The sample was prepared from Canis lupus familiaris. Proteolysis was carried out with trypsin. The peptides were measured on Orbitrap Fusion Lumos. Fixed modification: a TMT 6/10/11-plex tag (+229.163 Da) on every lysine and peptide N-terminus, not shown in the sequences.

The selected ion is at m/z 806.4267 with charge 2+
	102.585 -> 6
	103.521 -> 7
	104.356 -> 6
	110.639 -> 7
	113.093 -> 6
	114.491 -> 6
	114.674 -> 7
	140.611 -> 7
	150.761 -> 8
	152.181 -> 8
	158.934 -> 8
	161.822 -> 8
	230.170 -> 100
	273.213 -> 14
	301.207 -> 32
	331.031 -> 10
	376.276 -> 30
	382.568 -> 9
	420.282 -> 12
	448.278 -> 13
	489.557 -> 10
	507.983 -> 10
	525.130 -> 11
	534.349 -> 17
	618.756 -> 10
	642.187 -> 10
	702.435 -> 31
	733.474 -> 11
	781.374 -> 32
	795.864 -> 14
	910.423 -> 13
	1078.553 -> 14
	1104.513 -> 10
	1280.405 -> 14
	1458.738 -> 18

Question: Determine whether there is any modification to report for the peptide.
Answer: No reportable modification.

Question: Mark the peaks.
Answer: {"tag ion": 230.170, "a1": 273.213, "b1": 301.207, "y1": 376.276, "a2": 420.282, "b2": 448.278, "y3": 534.349, "y5": 702.435, "b5": 781.374, "b6": 910.423}

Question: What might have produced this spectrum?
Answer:
- AFSMDEPASAK | 99%

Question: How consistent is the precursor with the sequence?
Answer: Calc. m/z 806.4263, error +0.5 ppm.